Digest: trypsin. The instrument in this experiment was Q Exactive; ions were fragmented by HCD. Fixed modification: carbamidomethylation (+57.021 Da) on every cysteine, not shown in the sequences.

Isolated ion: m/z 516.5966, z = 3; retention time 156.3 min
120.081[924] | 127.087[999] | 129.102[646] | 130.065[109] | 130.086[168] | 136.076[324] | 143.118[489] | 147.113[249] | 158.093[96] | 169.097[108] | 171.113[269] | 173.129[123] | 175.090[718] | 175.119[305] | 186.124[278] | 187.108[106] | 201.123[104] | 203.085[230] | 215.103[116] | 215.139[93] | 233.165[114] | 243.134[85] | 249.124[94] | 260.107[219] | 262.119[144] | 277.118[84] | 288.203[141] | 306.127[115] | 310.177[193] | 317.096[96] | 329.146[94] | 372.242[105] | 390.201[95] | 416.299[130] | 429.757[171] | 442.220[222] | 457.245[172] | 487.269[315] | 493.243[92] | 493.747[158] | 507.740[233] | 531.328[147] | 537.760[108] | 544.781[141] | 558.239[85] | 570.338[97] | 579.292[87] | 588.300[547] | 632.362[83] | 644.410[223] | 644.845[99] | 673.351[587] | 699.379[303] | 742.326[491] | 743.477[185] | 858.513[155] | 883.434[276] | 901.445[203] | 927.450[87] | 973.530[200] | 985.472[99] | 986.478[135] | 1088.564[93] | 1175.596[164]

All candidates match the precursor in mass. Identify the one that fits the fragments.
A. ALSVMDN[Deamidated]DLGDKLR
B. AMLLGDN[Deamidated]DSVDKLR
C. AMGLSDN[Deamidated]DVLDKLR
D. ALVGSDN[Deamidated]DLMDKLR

The answer is C.

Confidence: 99%
Peak assignments:
y1 175.119
y2 288.203
y3 416.299
y4 531.328
y5 644.410
y6 743.477
y6++ 372.242
y7 858.513
y7++ 429.757
y8 973.530
y8++ 487.269
y9 1088.564
y9++ 544.781
y10 1175.596
y10++ 588.300
y11++ 644.845
y12++ 673.351
b2 203.085
b3 260.107
y1-NH3 158.093
y10-H2O++ 579.292
a2 175.090